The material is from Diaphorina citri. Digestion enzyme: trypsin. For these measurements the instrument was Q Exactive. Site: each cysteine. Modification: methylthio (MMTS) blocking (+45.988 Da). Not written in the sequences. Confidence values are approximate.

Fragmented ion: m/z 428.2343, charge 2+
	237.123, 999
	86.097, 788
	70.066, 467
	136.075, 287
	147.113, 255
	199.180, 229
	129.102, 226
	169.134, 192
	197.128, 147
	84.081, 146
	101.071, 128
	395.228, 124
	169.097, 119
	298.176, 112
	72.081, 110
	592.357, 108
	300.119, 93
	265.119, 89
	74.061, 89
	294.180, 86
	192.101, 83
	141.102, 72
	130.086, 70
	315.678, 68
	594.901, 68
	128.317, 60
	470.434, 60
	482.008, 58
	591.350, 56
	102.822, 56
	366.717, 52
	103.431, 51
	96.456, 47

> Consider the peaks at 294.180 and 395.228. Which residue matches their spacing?
Difference 101.048, in line with threonine (T) (residue mass 101.048).

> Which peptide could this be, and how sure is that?
TYPVTFK (95%)

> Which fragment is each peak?
imm P: 70.066
imm V: 72.081
a1+: 74.061
imm K-NH3: 84.081
y1-H2O+: 129.102
y1-NH3+: 130.086
imm Y: 136.075
y1+: 147.113
internal PV-CO: 169.134
internal PV: 197.128
a2+: 237.123
b2+: 265.119
y2+: 294.180
internal PVT: 298.176
y3+: 395.228
y5+: 591.350

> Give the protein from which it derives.
LOW QUALITY PROTEIN: apolipophorins-like (LOC103505251, A0A3Q0IJI9), residues 1743 to 1749.

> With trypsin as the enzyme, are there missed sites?
Zero missed sites.

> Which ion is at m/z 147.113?
Peak at m/z 147.113, assigned y1+: the last residue (K), charge 1+.

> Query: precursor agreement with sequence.
The theoretical m/z is 428.2342, which gives an error of +0.3 ppm.